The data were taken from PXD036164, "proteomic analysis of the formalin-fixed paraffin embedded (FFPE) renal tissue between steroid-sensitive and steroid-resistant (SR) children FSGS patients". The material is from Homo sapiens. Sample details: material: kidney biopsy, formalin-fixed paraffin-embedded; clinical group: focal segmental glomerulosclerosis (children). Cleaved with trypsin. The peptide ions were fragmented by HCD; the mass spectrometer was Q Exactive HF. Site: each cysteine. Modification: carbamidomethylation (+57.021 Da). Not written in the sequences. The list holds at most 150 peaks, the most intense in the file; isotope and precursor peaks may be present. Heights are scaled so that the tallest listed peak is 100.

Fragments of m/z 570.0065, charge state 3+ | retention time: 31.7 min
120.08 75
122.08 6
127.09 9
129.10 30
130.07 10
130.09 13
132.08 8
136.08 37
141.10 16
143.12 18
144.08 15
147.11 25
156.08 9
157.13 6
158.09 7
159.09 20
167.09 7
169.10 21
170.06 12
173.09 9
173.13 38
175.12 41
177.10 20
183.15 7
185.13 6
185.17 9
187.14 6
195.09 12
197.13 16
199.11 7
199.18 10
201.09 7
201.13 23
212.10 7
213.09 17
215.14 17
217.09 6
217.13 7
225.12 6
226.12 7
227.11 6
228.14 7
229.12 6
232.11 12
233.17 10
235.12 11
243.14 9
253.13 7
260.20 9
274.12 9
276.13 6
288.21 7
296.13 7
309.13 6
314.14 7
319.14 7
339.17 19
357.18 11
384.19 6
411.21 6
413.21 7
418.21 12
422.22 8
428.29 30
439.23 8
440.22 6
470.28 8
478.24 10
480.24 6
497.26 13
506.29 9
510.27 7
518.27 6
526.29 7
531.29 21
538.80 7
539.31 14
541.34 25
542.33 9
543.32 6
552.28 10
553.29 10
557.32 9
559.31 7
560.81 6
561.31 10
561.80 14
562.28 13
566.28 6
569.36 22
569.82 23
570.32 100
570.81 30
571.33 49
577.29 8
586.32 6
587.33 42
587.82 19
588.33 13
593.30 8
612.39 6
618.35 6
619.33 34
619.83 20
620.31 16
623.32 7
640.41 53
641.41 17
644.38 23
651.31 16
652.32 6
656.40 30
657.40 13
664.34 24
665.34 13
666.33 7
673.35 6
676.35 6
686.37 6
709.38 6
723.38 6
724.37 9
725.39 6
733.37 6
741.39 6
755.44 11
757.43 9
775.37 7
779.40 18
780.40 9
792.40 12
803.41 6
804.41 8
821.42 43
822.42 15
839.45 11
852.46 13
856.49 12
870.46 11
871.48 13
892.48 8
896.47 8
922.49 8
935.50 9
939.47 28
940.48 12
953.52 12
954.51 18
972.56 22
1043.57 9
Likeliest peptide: ELK(me2)AAVPDTVVEPALK
Confidence: probable
Molecular formula: C78H134N18O24
Theoretical neutral mass: 1706.9818 Da
Share of listed intensity explained: 16%
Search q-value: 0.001
From protein: Villin-1 (VIL1, P09327)
Observed mass: 1706.998 Da
Interpreted peaks:
- 129.10: y1-H2O
- 130.09: y1-NH3
- 147.11: y1
- 215.14: a2
- 225.12: b2-H2O
- 243.14: b2
- 260.20: y2
- 428.29: y4
- 526.29: y10-NH3^2+
- 539.31: y5-H2O
- 541.34: b5
- 557.32: y5
- 640.41: b6
- 641.41: b6 M+1
- 656.40: y6
- 657.40: y6 M+1
- 935.50: b9-H2O
- 953.52: b9
- 954.51: y9-NH3